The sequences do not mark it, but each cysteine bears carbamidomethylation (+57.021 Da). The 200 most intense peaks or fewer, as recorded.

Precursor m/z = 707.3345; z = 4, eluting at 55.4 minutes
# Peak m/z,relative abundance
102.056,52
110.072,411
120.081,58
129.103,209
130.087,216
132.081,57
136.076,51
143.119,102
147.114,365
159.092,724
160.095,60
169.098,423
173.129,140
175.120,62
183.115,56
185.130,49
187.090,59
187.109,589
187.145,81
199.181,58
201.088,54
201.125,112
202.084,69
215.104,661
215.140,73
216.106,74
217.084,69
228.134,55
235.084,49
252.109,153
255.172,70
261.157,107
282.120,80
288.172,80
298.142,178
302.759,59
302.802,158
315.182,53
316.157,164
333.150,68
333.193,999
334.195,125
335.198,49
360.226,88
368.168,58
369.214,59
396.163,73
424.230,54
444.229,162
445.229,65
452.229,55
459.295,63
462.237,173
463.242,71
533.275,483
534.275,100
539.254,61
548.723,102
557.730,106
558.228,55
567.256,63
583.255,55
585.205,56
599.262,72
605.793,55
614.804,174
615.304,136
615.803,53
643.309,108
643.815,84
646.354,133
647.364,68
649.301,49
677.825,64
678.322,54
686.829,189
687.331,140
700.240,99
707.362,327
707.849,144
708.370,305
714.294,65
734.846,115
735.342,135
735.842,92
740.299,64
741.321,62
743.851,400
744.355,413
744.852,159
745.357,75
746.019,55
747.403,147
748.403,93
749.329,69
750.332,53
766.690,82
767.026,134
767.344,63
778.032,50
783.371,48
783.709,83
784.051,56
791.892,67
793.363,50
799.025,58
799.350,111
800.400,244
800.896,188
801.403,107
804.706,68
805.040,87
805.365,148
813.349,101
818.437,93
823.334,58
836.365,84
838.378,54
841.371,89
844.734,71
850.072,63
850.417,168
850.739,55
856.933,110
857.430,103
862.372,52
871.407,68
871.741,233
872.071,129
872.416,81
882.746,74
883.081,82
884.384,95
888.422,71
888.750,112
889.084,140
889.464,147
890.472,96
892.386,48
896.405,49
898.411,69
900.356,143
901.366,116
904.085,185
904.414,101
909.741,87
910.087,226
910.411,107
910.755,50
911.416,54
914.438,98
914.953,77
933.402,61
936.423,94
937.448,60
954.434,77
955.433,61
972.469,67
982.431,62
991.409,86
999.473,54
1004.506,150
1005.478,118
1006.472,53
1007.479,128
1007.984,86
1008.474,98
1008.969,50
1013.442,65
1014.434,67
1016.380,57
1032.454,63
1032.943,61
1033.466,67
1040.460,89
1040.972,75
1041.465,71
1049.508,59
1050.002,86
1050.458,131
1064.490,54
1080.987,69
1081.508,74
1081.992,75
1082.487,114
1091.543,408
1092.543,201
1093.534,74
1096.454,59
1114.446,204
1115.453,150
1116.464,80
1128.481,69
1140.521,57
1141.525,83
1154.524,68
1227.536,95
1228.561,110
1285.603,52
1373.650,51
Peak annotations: 147.11 = y1+ +K; 333.19 = y2+ +W; 462.24 = y3+ +E; 533.28 = y4+ +A; 646.35 = y5+ +I; 747.40 = y6+ +T; 818.44 = y7+ +A; 889.46 = y8+ +A; 1004.51 = y9+ +D; 1091.54 = y10+ +S; 614.80 = y11++ +H; 1285.60 = y12+ +G; 643.31 = y12++; 686.83 = y13++ +S; 743.85 = y14++ +N; 800.40 = y15++ +I; 856.93 = y16++ +L; 914.44 = y17++ +D; 1007.48 = y19++ +AD; 1080.99 = y20++ +M[+15.9949]; 766.69 = y21+++ +H; 804.71 = y22+++ +N; 871.41 = y24+++ +TV; 909.74 = y25+++ +D; 215.10 = b2+ +VD; 316.16 = b3+ +T; 813.35 = b7+; 884.38 = b8+ +A; 1114.45 = b10+ +DD; 557.73 = b10++; 1227.54 = b11+ +L; 1040.46 = b20++; 129.10 = y1-H2O+; 130.09 = y1-NH3+; 315.18 = y2-H2O+; 444.23 = y3-H2O+; 605.79 = y11-H2O++; 677.83 = y13-H2O++; 734.85 = y14-H2O++; 735.34 = y14-NH3++; 791.89 = y15-NH3++; 1140.52 = y21-H2O++; 298.14 = b3-H2O+; 649.30 = b6-NH3+; 1096.45 = b10-H2O+; 548.72 = b10-H2O++; 1081.99 = b21-H2O++; 1082.49 = b21-NH3++; 187.11 = a2+; 173.13 = TV-CO internal; 183.12 = TV-H2O internal; 185.13 = IA internal; 187.15 = TI-CO internal; 201.09 = AE internal; 201.13 = TV internal; 202.08 = NS internal; 215.14 = TI internal; 217.08 = DT internal; 228.13 = IN internal; 252.11 = NH internal; 282.12 = SGH internal; 396.16 = NSGH internal; 452.23 = TVNH internal; 102.06 = imm. E; 110.07 = imm. H; 159.09 = imm. W; 160.10 = imm. W isotope; 216.11 = b2+ isotope; 334.20 = y2+ isotope; 335.20 = y2+ 2nd isotope; 445.23 = y3-H2O+ isotope; 463.24 = y3+ isotope; 534.28 = y4+ isotope; 558.23 = b10++ isotope; 615.30 = y11++ isotope; 615.80 = y11++ 2nd isotope; 643.82 = y12++ isotope; 678.32 = y13-H2O++ isotope; 687.33 = y13++ isotope; 735.84 = y14-NH3++ isotope; 744.36 = y14++ isotope; 744.85 = y14++ 2nd isotope; 745.36 = y14++ 3rd isotope; 748.40 = y6+ isotope; 767.03 = y21+++ isotope; 800.90 = y15++ isotope; 801.40 = y15++ 2nd isotope; 805.04 = y22+++ isotope; 857.43 = y16++ isotope; 890.47 = y8+ isotope; 1007.98 = y19++ isotope; 1092.54 = y10+ isotope; 1115.45 = b10+ isotope; 1116.46 = b10+ 2nd isotope
Peptide: VDTVNHM[+15.9949]ADDLINSGHSDAATIAEWK (99%)
Modified residues: oxidation on M7
Precursor mass error: +5.7 ppm
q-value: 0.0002
Protein match: Spectrin beta chain (Sptbn1, A6JQC5)
Organism: Rattus norvegicus
Measured neutral mass: 2825.309 Da

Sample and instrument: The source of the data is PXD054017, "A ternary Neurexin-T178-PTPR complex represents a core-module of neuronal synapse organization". The study covers Mus musculus and Rattus norvegicus. Multi-epitope affinity purifications with many antibodies against synaptic proteins, using solubilized mouse brain membranes, were analysed by label-free MS to map trans-synaptic protein networks; IgG and target-knockout APs serve as negative controls. Knockdown of the tetraspanin T178B in cultured neurons tested its role in the Neurexin-T178-PTPR core module. Proteolytic enzyme: trypsin. Ions fragmented via HCD.